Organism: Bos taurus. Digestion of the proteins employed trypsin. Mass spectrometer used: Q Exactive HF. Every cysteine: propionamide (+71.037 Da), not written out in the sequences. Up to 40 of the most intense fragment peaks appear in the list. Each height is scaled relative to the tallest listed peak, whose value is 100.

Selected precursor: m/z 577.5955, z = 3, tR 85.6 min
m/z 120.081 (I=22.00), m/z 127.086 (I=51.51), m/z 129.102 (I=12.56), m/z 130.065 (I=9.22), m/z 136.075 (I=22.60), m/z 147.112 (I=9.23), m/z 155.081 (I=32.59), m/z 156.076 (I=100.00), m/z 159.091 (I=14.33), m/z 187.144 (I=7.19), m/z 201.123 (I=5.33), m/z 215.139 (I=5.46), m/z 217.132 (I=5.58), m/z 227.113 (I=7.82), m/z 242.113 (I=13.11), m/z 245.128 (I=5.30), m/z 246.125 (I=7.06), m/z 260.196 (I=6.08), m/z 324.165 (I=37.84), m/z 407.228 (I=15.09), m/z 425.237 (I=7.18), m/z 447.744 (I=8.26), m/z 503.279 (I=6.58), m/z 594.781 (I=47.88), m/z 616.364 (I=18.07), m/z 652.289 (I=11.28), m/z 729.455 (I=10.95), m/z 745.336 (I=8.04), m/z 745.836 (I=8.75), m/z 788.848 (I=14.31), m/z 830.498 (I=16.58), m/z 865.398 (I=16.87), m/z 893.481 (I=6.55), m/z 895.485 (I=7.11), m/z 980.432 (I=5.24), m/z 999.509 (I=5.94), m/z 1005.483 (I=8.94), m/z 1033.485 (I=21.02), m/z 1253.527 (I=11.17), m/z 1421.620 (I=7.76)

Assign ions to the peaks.
156.076 is y1, 227.113 is y2, 324.165 is y3, 594.781 is y9++, 652.289 is y10++, 745.336 is y11++, 788.848 is y12++, 155.081 is b2, 242.113 is b3, 127.086 is a2, 217.132 is internal-PF-CO, 245.128 is internal-PF, 865.398 is internal-PFRDWY, 120.081 is imm. F, 136.075 is imm. Y, 159.091 is imm. W, 745.836 is y11++ M+1

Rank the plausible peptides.
GPSWDPFRDWYPAH
Match probability: 99%
Could also be: none found

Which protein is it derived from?
Heat shock protein beta-1 (HSPB1, Q3T149), residues 13 to 26.

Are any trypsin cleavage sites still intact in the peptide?
Number missed: 1, directly after R8.

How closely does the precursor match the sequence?
Error +0.5 ppm vs. calculated m/z 577.5952.